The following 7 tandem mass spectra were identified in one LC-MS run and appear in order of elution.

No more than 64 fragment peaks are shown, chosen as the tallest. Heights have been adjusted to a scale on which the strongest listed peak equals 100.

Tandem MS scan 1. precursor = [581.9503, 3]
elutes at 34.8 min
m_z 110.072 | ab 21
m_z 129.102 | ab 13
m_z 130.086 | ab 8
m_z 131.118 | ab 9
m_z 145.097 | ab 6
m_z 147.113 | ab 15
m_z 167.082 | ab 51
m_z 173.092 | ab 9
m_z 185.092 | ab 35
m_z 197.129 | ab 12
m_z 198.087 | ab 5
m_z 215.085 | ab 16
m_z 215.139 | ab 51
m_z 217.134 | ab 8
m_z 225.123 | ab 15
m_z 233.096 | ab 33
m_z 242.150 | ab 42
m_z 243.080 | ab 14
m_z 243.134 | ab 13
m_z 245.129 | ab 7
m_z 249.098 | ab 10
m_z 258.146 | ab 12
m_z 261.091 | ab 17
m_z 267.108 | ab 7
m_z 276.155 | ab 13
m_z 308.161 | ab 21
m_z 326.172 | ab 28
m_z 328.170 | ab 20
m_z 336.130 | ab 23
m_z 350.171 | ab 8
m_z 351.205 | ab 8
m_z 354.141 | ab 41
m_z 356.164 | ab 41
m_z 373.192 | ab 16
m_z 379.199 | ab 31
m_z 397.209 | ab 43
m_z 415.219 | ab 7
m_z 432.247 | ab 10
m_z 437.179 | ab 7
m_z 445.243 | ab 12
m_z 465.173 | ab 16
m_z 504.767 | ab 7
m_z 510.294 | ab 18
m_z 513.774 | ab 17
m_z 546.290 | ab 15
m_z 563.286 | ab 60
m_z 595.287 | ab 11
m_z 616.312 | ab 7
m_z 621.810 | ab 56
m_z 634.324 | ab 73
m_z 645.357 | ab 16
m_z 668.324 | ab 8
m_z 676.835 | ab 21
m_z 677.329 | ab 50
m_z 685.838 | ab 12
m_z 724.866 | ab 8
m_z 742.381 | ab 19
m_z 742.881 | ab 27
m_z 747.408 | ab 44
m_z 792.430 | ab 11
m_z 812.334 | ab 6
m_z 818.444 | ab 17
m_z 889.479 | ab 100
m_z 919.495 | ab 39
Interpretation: Q(deam)MLQSEHPFVNGVEK
ID confidence: very strong, 99%
Assigned peaks: {"y1": 147.113, "y2": 276.155, "y4": 432.247, "y5": 546.290, "y6": 645.357, "y7": 792.430, "y8": 889.479, "y8²⁺": 445.243, "y9²⁺": 513.774, "y11²⁺": 621.810, "y12²⁺": 685.838, "y13²⁺": 742.381, "b2": 261.091, "y1-H2O": 129.102, "y1-NH3": 130.086, "y2-H2O": 258.146, "y4-NH3": 415.219, "y9-H2O²⁺": 504.767, "y12-H2O²⁺": 676.835, "y12-NH3²⁺": 677.329, "b2-H2O": 243.080, "b3-H2O": 356.164, "a2": 233.096, "int(SEH-H2O)": 336.130, "int(SEH)": 354.141, "int(MLQ)": 373.192, "H immonium": 110.072, "y13²⁺+i": 742.881}

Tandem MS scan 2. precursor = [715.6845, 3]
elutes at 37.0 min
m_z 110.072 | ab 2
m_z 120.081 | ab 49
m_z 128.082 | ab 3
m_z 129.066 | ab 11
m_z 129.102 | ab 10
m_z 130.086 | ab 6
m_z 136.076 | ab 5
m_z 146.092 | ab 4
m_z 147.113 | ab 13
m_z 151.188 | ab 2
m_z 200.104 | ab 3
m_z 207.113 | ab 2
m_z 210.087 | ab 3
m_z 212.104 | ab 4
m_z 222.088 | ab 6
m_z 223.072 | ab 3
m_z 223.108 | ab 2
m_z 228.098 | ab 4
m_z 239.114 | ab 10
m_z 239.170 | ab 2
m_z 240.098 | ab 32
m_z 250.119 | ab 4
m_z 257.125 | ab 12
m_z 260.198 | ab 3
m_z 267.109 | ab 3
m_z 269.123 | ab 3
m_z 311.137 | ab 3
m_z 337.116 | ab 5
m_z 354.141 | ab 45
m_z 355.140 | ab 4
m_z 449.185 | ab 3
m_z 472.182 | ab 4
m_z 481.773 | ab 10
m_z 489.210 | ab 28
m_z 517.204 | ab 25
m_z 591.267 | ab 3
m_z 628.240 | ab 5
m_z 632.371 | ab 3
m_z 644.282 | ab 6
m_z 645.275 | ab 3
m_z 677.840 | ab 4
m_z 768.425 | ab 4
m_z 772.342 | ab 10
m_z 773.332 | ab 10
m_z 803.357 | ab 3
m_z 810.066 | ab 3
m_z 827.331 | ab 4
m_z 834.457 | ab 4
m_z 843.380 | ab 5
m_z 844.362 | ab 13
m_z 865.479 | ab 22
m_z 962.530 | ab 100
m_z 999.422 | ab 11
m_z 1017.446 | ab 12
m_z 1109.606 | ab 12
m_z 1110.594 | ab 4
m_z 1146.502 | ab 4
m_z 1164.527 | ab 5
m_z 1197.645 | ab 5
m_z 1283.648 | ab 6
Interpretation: QQNYQQASSFPPHEELLK via the M+1 peak
ID confidence: strong, 90%
Assigned peaks: {"y1": 147.113, "y2": 260.198, "y6": 768.425, "y7": 865.479, "y8": 962.530, "y8²⁺": 481.773, "y9": 1109.606, "y11": 1283.648, "b2": 257.125, "y1-H2O": 129.102, "y1-NH3": 130.086, "b2-H2O": 239.114, "b2-NH3": 240.098, "b3-NH3": 354.141, "b4-NH3": 517.204, "b5-H2O": 644.282, "b6-H2O": 772.342, "b6-NH3": 773.332, "b7-H2O": 843.380, "b7-NH3": 844.362, "b9-H2O": 1017.446, "int(QA)": 200.104, "int(HE)": 267.109, "H immonium": 110.072, "F immonium": 120.081, "Y immonium": 136.076}

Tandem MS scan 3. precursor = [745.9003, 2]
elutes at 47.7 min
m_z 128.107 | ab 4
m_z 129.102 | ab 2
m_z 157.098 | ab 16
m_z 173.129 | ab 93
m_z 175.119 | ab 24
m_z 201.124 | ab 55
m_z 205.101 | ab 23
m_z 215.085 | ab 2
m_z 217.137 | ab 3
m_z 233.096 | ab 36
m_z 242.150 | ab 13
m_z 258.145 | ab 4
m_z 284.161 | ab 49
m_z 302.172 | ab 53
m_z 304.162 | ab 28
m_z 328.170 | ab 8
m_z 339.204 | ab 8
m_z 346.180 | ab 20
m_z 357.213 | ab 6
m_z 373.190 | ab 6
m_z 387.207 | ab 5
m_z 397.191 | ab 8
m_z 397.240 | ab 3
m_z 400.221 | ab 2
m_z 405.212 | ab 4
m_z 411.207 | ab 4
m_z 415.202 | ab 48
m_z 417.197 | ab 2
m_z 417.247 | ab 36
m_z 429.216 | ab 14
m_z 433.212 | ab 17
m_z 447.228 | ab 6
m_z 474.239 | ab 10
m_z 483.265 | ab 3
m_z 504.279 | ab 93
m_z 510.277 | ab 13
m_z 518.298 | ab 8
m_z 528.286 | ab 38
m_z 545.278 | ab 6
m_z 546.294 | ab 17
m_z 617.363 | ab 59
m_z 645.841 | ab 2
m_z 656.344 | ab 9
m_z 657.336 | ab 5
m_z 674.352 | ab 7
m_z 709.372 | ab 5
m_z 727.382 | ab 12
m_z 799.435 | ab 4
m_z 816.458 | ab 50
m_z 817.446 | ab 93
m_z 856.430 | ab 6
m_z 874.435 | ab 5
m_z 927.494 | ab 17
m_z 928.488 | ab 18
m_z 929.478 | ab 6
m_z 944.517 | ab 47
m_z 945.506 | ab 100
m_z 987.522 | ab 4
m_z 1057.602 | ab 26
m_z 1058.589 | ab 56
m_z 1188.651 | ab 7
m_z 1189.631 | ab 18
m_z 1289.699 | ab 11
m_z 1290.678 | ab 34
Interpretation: TVTMLQAQ(deam)LSLER
ID confidence: strong, 95%
Assigned peaks: {"y1": 175.119, "y2": 304.162, "y3": 417.247, "y4": 504.279, "y5": 617.363, "y7": 817.446, "y8": 945.506, "y9": 1058.589, "y10": 1189.631, "y11": 1290.678, "y11²⁺": 645.841, "b2": 201.124, "b3": 302.172, "b4": 433.212, "b5": 546.294, "b6": 674.352, "b8": 874.435, "b9": 987.522, "y3-NH3": 400.221, "y7-H2O": 799.435, "y8-H2O": 927.494, "b3-H2O": 284.161, "b4-H2O": 415.202, "b5-H2O": 528.286, "b6-H2O": 656.344, "b7-H2O": 727.382, "b8-H2O": 856.430, "a2": 173.129, "a5": 518.298, "int(TM-CO)": 205.101, "int(TM-H2O)": 215.085, "int(TM)": 233.096, "int(LQ)": 242.150, "int(TML-H2O)": 328.170, "int(TML)": 346.180, "int(MLQ)": 373.190, "int(TMLQ)": 474.239}

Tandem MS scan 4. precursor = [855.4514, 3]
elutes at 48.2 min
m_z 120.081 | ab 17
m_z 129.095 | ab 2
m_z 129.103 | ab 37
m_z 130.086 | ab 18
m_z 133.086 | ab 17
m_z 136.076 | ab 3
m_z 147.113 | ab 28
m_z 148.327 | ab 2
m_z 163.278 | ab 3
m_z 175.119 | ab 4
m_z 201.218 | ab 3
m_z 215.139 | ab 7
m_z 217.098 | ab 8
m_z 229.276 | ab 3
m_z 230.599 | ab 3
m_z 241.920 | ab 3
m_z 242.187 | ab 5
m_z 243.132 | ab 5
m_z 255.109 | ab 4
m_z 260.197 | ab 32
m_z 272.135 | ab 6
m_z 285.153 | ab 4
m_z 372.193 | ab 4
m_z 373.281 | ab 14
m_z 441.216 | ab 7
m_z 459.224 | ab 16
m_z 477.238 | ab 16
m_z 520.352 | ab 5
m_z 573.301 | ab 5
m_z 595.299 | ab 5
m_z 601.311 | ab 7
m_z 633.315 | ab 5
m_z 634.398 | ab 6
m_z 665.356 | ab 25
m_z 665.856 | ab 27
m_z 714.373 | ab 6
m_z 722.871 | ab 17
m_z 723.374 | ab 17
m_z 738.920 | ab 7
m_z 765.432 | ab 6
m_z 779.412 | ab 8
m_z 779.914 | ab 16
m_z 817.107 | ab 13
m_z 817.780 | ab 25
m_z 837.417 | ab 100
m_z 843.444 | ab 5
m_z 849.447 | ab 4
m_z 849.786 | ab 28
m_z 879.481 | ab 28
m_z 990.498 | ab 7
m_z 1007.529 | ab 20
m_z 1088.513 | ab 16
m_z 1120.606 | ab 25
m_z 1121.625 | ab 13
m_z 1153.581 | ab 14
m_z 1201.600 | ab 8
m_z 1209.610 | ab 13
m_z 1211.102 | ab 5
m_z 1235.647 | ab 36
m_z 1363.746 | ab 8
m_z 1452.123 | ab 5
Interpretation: DRLTSKEEELKDIQNMNFLLK
ID confidence: very strong, 99%
Assigned peaks: {"y1": 147.113, "y2": 260.197, "y3": 373.281, "y4": 520.352, "y5": 634.398, "y6": 765.432, "y7": 879.481, "y8": 1007.529, "y9": 1120.606, "y10": 1235.647, "y11": 1363.746, "y12²⁺": 738.920, "y20³⁺": 817.107, "b2": 272.135, "b5": 573.301, "b9": 1088.513, "b10": 1201.600, "b10²⁺": 601.311, "b11²⁺": 665.356, "b12²⁺": 722.871, "b13²⁺": 779.412, "b14²⁺": 843.444, "b20²⁺": 1209.610, "y1-H2O": 129.103, "y1-NH3": 130.086, "y2-H2O": 242.187, "y8-NH3": 990.498, "b2-NH3": 255.109, "precursor-H2O³⁺": 849.447, "precursor-NH3³⁺": 849.786, "int(LT)": 215.139, "int(EL)": 243.132, "F immonium": 120.081, "b11²⁺+i": 665.856, "b12²⁺+i": 723.374}

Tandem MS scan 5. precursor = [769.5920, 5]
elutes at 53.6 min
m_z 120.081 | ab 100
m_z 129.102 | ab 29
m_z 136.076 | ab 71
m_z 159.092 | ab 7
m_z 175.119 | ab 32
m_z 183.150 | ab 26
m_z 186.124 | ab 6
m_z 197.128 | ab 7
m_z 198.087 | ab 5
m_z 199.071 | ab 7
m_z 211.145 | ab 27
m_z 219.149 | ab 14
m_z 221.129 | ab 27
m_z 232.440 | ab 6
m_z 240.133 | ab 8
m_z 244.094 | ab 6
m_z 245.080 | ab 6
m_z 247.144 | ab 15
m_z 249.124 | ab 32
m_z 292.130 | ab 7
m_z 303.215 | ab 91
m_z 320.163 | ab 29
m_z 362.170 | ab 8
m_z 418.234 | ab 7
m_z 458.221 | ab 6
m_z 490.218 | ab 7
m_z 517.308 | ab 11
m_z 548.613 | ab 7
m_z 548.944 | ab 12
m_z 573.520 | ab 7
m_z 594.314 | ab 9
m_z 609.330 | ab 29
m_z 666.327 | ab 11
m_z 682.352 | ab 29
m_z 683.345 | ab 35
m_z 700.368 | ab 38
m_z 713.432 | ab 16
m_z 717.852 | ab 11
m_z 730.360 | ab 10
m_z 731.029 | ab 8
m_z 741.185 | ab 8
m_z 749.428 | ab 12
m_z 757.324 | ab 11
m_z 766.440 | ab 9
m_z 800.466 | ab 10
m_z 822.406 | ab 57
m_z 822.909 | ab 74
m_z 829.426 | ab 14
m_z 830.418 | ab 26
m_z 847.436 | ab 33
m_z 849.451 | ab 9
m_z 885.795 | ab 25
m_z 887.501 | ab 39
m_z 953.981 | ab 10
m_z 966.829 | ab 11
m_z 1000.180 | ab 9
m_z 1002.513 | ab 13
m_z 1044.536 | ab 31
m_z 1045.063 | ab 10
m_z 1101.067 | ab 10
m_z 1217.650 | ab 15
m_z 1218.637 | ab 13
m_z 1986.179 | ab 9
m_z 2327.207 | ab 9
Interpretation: QKTENVFVDEPLIHATTYIPLMDNADSSPVVDKR via the M+1 peak
ID confidence: strong, 90%
Assigned peaks: {"y1": 175.119, "y2": 303.215, "y3": 418.234, "y4": 517.308, "y6": 713.432, "y7": 800.466, "y8": 887.501, "y9": 1002.513, "y11²⁺": 594.314, "y15²⁺": 822.406, "y15³⁺": 548.613, "b6": 700.368, "b7": 847.436, "b2-NH3": 240.133, "b2-H2O²⁺": 120.081, "b6-H2O": 682.352, "b6-NH3": 683.345, "b7-H2O": 829.426, "b7-NH3": 830.418, "b17-NH3²⁺": 953.981, "int(PL-CO)": 183.150, "int(PV)": 197.128, "int(PL)": 211.145, "int(VF-CO)": 219.149, "int(EN)": 244.094, "int(DE)": 245.080, "int(VF)": 247.144, "int(FVD)": 362.170, "Y immonium": 136.076, "y15³⁺+i": 548.944, "y15²⁺+i": 822.909}

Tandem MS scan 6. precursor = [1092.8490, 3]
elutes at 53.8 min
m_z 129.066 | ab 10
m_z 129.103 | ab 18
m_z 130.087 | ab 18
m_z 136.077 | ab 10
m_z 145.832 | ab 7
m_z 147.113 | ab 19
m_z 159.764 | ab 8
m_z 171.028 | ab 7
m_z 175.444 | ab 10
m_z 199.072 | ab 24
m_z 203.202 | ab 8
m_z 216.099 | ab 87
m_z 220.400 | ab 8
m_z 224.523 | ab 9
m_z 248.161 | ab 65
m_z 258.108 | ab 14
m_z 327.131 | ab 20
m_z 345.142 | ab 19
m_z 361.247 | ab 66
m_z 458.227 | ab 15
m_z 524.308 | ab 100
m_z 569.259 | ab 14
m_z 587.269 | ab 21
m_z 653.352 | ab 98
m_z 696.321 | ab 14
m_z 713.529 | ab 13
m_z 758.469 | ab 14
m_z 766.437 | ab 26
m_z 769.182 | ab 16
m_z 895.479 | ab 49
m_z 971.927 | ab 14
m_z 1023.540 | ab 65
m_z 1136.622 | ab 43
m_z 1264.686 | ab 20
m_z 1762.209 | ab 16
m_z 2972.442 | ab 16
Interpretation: NTELEDSVQQMYTTNQEQLQEIEYLTK via the M+1 peak
ID confidence: strong, 90%
Assigned peaks: {"y1": 147.113, "y2": 248.161, "y3": 361.247, "y4": 524.308, "y5": 653.352, "y6": 766.437, "y7": 895.479, "y8": 1023.540, "y9": 1136.622, "y10": 1264.686, "b2": 216.099, "b3": 345.142, "b4": 458.227, "b5": 587.269, "y1-H2O": 129.103, "y1-NH3": 130.087, "b2-NH3": 199.072, "b3-H2O": 327.131, "b5-H2O": 569.259, "int(QE)": 258.108, "Y immonium": 136.077}

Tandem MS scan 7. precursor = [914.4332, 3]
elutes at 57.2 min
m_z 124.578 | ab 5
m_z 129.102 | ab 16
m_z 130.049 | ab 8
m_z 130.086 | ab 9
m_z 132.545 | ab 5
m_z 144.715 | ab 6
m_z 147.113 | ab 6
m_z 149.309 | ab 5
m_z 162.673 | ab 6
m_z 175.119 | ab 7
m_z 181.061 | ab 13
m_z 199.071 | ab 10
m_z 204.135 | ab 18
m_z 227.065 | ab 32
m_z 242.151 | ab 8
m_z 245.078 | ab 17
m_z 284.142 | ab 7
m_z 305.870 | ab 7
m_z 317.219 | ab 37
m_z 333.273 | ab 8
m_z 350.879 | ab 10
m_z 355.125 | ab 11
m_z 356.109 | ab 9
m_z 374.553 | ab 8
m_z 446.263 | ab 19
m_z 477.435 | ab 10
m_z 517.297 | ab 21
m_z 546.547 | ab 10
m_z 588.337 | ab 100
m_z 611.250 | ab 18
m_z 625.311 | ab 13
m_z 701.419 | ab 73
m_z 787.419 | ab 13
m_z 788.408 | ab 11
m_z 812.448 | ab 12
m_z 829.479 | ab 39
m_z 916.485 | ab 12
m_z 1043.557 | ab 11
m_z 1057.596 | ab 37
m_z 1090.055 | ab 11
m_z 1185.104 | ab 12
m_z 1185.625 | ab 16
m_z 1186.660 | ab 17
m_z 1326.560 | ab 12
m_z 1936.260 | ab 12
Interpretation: EDEPWYDHQDLQQDLQLAAELGK
ID confidence: strong, 90%
Assigned peaks: {"y1": 147.113, "y2": 204.135, "y3": 317.219, "y4": 446.263, "y5": 517.297, "y6": 588.337, "y7": 701.419, "y8": 829.479, "y10": 1057.596, "b2": 245.078, "y1-H2O": 129.102, "y1-NH3": 130.086, "y8-NH3": 812.448, "b2-H2O": 227.065, "b3-H2O": 356.109, "int(LQ)": 242.151, "int(PW)": 284.142}

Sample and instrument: Species sampled: Homo sapiens. Digestion protease: trypsin. Fragmentation technique: HCD.